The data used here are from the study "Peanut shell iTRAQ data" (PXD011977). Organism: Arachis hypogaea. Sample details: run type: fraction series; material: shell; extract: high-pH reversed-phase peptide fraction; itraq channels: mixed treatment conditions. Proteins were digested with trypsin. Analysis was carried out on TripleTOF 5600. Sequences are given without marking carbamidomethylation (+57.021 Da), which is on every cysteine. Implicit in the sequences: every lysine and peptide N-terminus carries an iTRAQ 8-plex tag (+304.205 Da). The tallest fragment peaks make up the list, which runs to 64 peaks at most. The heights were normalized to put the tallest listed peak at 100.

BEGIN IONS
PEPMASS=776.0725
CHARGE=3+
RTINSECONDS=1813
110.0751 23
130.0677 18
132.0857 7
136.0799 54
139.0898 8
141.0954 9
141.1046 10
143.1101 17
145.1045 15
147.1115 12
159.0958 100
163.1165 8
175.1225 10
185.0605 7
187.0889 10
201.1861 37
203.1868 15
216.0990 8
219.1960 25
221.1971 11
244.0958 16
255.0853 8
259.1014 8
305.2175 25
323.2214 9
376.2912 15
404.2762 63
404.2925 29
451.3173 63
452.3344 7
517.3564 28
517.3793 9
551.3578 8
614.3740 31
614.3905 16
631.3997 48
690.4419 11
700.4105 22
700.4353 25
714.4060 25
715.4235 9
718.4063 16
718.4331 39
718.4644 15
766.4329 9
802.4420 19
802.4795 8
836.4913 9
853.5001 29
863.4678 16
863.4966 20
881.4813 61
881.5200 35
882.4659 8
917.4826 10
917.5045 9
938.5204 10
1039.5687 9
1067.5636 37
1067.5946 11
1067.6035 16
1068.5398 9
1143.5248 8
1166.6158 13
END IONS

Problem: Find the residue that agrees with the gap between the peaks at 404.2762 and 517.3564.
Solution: Delta = 113.0802; match: leucine or isoleucine (L/I) (residue mass 113.0841).

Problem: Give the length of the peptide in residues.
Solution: Peptide length = 14 residues.

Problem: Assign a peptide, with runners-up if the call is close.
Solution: VLNSYWVNEDSTYK
ID confidence: high, 99%

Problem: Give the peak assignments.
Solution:
376.2912  a1
404.2762  b1
451.3173  y1
517.3564  b2
614.3740  y2
631.3997  b3
690.4419  a4
700.4353  b4-H2O
715.4235  y3
718.4331  b4
802.4420  y4
853.5001  a5
863.4966  b5-H2O
881.4813  b5
917.4826  y5
1067.5946  b6
1143.5248  y7-NH3